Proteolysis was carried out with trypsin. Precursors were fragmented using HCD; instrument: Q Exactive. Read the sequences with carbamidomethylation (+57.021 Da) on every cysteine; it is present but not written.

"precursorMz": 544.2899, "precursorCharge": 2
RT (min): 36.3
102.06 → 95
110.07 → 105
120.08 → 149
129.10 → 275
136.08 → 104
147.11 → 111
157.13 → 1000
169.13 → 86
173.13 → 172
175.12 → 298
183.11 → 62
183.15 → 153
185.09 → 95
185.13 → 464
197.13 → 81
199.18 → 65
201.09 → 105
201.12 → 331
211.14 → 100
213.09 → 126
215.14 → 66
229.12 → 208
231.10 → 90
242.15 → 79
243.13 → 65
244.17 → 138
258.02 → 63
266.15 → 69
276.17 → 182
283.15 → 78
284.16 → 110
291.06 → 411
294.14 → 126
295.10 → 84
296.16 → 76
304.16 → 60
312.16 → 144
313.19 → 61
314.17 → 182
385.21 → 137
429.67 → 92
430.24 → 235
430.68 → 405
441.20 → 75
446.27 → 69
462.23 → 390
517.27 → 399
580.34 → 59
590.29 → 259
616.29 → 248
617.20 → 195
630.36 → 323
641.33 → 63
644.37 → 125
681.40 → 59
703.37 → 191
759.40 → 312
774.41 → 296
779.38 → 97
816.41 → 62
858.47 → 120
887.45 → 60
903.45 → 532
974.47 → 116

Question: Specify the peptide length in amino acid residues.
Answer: The peptide has 10 residues.

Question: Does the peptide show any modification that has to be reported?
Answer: No modifications to list.

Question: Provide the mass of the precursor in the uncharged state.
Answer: 1086.565 Da. Working: subtract the proton mass 1.00728 from the m/z, then multiply by 2.

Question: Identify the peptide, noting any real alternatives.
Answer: AIEALQGETR, confident, 99%

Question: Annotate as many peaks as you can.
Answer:
102.06 → imm. E
157.13 → a2
175.12 → y1
185.13 → b2
276.17 → y2
296.16 → b3-H2O
313.19 → ALQ internal
314.17 → b3
385.21 → b4
462.23 → y4
590.29 → y5
703.37 → y6
774.41 → y7
903.45 → y8

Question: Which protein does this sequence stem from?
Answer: Mitotic checkpoint serine/threonine-protein kinase BUB1 beta (Bub1b, Q9Z1S0), residues 99 to 108.

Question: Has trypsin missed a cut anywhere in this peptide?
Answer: Missed cleavages: none.

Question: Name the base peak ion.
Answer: m/z 157.13: a2, the first 2 residues (AI), charge 1+, minus CO.

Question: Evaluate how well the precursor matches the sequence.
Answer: Compared with the calculated m/z (544.2907), the error amounts to -1.6 ppm.